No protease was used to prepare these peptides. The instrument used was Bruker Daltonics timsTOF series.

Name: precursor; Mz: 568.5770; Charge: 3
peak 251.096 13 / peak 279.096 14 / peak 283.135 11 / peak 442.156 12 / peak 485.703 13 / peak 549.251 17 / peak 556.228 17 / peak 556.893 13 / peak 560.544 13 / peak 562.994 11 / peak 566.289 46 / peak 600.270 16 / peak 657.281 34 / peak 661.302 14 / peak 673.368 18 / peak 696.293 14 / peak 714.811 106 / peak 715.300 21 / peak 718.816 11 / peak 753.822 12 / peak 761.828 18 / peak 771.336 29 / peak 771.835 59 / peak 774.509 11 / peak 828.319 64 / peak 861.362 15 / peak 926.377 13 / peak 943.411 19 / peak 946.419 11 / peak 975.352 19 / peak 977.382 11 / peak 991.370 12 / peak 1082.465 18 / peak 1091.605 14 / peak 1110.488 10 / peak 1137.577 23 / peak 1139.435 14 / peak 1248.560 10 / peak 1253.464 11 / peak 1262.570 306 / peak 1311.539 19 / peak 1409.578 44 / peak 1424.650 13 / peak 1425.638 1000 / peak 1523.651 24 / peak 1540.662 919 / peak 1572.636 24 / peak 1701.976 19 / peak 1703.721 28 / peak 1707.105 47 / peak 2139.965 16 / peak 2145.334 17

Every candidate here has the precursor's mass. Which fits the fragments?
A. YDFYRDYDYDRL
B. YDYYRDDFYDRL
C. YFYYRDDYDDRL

YDYYRDDFYDRL, choice B.

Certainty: secure
Fragment matches: 566.289 [y4], 943.411 [y7], 1262.570 [y9], 1425.638 [y10], 1540.662 [y11], 279.096 [b2], 442.156 [b3], 991.370 [b7], 1572.636 [b11], 926.377 [y7-NH3], 1523.651 [y11-NH3], 761.828 [y11-H2O++], 1703.721 [precursor]